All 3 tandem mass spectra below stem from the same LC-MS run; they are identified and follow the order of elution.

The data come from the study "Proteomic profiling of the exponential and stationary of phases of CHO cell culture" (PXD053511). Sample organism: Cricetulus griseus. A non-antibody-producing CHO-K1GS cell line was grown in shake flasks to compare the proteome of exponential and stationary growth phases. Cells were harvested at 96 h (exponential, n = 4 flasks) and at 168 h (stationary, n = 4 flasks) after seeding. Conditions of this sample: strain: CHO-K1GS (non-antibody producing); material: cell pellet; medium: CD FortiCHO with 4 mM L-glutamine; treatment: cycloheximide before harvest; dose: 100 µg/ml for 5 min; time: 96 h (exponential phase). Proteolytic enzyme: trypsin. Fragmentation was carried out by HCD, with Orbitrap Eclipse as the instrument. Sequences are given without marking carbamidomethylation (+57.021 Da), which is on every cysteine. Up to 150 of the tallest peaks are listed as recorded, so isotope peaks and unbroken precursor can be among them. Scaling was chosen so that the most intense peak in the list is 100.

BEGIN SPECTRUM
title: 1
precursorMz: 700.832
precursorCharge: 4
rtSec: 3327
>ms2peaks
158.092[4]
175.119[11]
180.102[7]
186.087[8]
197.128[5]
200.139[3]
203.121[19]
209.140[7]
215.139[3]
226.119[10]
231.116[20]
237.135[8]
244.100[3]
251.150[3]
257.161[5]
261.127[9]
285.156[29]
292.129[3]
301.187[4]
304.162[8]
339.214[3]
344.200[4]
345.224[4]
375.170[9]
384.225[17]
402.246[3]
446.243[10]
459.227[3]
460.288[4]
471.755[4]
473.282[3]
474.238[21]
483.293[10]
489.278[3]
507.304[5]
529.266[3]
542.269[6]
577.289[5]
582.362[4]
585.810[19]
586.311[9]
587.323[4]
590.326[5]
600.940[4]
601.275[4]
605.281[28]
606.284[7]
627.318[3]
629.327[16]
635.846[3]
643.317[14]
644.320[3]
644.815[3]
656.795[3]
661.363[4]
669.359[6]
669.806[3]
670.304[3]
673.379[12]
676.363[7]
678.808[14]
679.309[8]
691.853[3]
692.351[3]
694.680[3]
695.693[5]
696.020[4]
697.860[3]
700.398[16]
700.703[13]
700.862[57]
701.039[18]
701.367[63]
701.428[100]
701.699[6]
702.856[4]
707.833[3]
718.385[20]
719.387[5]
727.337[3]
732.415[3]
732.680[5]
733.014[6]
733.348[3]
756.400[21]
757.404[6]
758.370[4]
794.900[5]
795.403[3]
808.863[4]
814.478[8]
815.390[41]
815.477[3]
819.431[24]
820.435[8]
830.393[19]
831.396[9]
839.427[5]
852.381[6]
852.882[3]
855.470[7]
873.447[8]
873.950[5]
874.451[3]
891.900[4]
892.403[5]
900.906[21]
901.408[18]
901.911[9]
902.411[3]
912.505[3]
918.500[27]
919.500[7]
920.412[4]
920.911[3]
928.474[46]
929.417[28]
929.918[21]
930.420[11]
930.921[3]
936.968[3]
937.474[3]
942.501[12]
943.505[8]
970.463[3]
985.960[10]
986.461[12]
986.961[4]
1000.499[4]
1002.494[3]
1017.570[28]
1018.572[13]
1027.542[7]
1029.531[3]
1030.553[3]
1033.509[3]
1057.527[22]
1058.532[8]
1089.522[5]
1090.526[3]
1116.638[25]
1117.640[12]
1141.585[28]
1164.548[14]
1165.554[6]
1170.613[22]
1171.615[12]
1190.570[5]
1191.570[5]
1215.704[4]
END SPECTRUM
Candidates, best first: {"RLS[+79.9663]PAPQLGPSSDSHTSYYSESVVR": "95%"}
Explained peaks: b5+ (605.281) | y17++ (929.417) | y16++ (900.906) | y17++ isotope (929.918) | b7+ (830.393) | y16++ isotope (901.408) | y18++ isotope (986.461) | y17++ 2nd isotope (930.420) | y1+ (175.119) | y18++ (985.960) | b7+ isotope (831.396) | y16++ 2nd isotope (901.911) | b5+ isotope (606.284) | y6+ (676.363) | y15++ (852.381) | y20+++ isotope (733.014) | y20+++ (732.680) | b5-H3PO4+ (507.304) | y7+ (839.427) | y10+ (1190.570) | a5+ (577.289) | y16-H2O++ isotope (892.403) | y9+ (1089.522) | y10+ isotope (1191.570) | y2-NH3+ (257.161) | b9+ (1000.499) | y18++ 2nd isotope (986.961) | y16+++ (600.940) | y16-H2O++ (891.900) | y17-H2O++ (920.412) | y14++ (808.863) | y16+++ isotope (601.275) | b12-H3PO4++ (587.323) | y4+ (460.288) | y1-NH3+ (158.092) | y8+ (1002.494) | b3-H3PO4+ (339.214) | y9+ isotope (1090.526) | y17-H2O++ isotope (920.911) | b7-H3PO4+ (732.415) | y20+++ 2nd isotope (733.348) | y12++ (707.833) | y15++ isotope (852.882) | y17++ 3rd isotope (930.921) | y16++ 3rd isotope (902.411)

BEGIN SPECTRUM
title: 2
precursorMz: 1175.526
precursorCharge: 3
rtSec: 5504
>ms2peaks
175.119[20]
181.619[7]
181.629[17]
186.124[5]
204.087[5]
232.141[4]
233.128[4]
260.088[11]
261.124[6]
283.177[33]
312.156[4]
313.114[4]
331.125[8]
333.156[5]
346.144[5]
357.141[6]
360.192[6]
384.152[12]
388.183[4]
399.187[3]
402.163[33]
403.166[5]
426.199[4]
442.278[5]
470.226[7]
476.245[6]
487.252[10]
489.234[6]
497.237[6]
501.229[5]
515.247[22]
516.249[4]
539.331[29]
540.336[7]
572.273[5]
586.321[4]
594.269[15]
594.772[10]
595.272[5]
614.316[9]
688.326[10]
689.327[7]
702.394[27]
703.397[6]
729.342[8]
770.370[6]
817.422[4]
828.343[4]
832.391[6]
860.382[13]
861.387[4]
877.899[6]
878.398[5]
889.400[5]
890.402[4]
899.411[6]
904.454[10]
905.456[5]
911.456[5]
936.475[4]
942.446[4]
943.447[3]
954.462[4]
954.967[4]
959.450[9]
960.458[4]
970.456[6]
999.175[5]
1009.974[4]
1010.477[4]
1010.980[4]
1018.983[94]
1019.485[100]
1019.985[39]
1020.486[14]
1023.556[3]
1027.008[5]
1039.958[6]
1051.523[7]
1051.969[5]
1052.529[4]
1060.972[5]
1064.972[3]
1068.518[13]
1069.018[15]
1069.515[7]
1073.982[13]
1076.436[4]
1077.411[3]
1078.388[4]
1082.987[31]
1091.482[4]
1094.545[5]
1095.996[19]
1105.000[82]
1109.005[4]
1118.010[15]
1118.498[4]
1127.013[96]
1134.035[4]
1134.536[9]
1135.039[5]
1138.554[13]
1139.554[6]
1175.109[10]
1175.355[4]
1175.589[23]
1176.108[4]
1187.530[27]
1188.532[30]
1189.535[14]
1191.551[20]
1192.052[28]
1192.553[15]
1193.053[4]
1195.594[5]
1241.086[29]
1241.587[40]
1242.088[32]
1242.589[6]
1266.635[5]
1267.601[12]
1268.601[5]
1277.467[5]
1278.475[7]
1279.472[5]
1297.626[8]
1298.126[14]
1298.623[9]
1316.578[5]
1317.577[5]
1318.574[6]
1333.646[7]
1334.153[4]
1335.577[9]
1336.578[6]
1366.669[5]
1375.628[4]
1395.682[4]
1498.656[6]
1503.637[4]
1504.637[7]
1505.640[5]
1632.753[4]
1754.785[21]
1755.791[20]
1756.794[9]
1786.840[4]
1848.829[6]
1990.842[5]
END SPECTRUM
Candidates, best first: {"LIPLDEECSMDEAPYVETLEPGGSGGSPDGAGGSK isolated at M+3": "90%"}
Explained peaks: b10+ (1188.532) | y15+ (1187.530) | y15++ (594.269) | b10+ isotope (1189.535) | y15++ isotope (594.772) | y8+ (688.326) | b13+ isotope (1504.637) | y8+ isotope (689.327) | b8+ (970.456) | y6+ (476.245) | y16+ 2nd isotope (1318.574) | y16+ isotope (1317.577) | y11+ (889.400) | b13+ 2nd isotope (1505.640) | y15++ 2nd isotope (595.272) | y16+ (1316.578) | y22++ (1009.974) | y9++ (388.183) | y22++ isotope (1010.477) | y11+ isotope (890.402) | b13+ (1503.637) | y22++ 2nd isotope (1010.980)

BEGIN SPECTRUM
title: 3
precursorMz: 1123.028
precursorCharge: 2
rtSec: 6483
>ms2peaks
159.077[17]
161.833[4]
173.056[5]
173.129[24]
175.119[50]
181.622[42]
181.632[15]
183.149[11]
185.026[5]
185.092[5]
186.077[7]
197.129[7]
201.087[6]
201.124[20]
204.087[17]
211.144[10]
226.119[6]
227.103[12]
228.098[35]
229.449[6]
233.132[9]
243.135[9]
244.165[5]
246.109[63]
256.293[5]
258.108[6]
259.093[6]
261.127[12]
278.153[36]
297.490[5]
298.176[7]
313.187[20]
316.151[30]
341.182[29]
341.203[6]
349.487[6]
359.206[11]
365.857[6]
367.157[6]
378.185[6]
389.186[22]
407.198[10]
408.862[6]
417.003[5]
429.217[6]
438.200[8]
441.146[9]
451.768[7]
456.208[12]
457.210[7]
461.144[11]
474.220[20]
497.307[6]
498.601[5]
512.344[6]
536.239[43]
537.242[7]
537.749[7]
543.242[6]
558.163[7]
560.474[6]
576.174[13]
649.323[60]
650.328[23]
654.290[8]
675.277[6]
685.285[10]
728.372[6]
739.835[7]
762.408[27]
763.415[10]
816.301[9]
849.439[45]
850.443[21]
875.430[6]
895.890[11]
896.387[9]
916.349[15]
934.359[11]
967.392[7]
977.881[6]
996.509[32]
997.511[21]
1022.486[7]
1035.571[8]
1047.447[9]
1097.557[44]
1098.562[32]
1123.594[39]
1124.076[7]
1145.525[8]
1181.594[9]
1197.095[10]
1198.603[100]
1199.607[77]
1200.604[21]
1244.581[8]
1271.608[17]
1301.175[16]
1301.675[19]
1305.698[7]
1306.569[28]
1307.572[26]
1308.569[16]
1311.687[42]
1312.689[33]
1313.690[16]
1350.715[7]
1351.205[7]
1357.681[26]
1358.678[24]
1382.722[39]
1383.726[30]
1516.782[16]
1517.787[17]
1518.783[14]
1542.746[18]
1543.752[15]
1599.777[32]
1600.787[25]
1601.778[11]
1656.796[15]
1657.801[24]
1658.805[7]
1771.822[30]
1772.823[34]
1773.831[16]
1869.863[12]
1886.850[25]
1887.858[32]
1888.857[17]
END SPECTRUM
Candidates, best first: {"SASLDN[+0.9840]GGCALTTFSILEEMK": "98%"}
Explained peaks: y10+ (1198.603) | y10+ isotope (1199.607) | b3+ (246.109) | y5+ (649.323) | y7+ (849.439) | y9+ (1097.557) | y4+ (536.239) | y11+ (1311.687) | y12+ (1382.722) | y2+ (278.153) | b3-H2O+ (228.098) | y16+ isotope (1772.823) | y11+ isotope (1312.689) | y8+ (996.509) | y14+ (1599.777) | y9+ isotope (1098.562) | y17+ isotope (1887.858) | y12+ isotope (1383.726) | y16+ (1771.822) | int SLD (316.151) | b4-H2O+ (341.182) | y6+ (762.408) | y17+ (1886.850) | y14+ isotope (1600.787) | y15+ isotope (1657.801) | int SL-CO (173.129) | y5+ isotope (650.328) | y3-H2O+ (389.186) | y7+ isotope (850.443) | y10+ 2nd isotope (1200.604) | y8+ isotope (997.511) | int SL (201.124) | b5+ (474.220) | y13+ (1542.746) | y17+ 2nd isotope (1888.857) | b2+ (159.077) | y16+ 2nd isotope (1773.831) | y11+ 2nd isotope (1313.690) | y13+ isotope (1543.752) | y15+ (1656.796) | b10-H2O+ (916.349) | y2-NH3+ (261.127) | b5-H2O+ (456.208) | y14+ 2nd isotope (1601.778) | b10+ (934.359) | b8-H2O+ (685.285) | y3+ (407.198) | y6+ isotope (763.415) | b11+ (1047.447) | int LE (243.135) | y15+ 2nd isotope (1658.805) | y4+ isotope (537.242) | b5-H2O+ isotope (457.210) | int EE (259.093) | int N[+0.9840]G (173.056)